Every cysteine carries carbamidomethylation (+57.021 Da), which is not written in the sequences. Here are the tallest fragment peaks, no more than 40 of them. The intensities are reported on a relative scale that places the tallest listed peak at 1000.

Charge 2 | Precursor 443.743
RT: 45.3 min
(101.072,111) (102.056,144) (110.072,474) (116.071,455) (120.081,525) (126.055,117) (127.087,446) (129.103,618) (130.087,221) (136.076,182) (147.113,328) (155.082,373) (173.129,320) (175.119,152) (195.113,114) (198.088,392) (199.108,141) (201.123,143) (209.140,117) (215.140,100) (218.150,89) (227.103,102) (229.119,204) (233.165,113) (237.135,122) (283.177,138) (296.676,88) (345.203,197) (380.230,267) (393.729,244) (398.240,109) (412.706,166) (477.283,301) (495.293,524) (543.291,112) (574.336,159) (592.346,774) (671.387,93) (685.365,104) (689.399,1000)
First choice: [Carbamyl]-GPPPPPPGK
Certainty: almost certain, 99%
Formula: C41H63N11O11
Calculated mass: 885.4709 Da
Bonds covered: 6 of 8
Protein: Salivary acidic proline-rich phosphoprotein 1/2 (PRH1, P02810)
Position in protein: 137-145
Taxon: Homo sapiens
Precursor neutral mass: 885.471 Da
Order not fixed by the main ion series: P6-G8
Peak identities: y1-H2O 129.103, y1-NH3 130.087, y1 147.113, b2 198.088, y3-H2O 283.177, y6^2+ 296.676, y7^2+ 345.203, y4-H2O 380.230, y8^2+ 393.729, y4 398.240, y5 495.293, int PPPPPG 543.291, y6 592.346, y7 689.399

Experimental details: Sample: Homo sapiens. Fragmentation technique: HCD.